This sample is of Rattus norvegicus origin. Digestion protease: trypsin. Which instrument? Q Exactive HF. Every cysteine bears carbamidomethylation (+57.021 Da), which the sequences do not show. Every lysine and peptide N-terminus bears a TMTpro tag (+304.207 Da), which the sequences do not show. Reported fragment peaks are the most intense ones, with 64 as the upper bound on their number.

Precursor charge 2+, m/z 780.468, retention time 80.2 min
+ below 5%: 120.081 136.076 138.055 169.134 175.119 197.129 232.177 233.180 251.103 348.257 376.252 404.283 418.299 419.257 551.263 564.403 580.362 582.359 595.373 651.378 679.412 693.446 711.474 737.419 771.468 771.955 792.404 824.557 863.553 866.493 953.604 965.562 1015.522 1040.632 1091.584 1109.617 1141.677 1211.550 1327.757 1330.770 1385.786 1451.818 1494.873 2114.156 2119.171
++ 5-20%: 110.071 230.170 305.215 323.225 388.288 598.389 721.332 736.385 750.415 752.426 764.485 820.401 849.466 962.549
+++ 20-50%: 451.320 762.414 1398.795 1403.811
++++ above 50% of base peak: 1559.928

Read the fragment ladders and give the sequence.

The uncharged mass of the precursor at m/z 780.468 (2+) is 1558.921 Da.

y series, read from the C-terminus, beginning at water plus a proton (19.018):
y1 451.320: +432.302 = K(+304.21)
y2 598.389: +147.069 = F
y3 711.474: +113.085 = L/I
y4 824.557: +113.083 = L/I
y5 953.604: +129.047 = E
y6 1040.632: +87.028 = S
y7 1141.677: +101.045 = T
Subtracting the last y ion from MH+: 418.25 = N with the terminal +304.21

The b series is read from the N-terminus and starts from a proton (1.007):
b1 419.257: +418.250 = N with the terminal +304.21
b? 736.385: +317.128 = a mass that would fit M + W
b? 849.466: +113.081 = L/I
b? 962.549: +113.083 = L/I
b? 1109.617: +147.068 = F
Last b ion to MH+ minus water: 432.30 = K(+304.21)

The matched peptide is NTSELLFK, calculated mass 1558.922 Da. The ladders do not distinguish L from I.

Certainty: firm
Fragment matches:
ion	m/z
immonium F	120.081
whole tag	305.215
b(1)	419.257
y(1)	451.320
y(2)	598.389
y(3)	711.474
b(4)	736.385
precursor-H2O²⁺	771.468
precursor-NH3²⁺	771.955
y(4)	824.557
b(5)	849.466
y(5)	953.604
b(6)	962.549
y(6)	1040.632
b(7)	1109.617
y(7)	1141.677
precursor	1559.928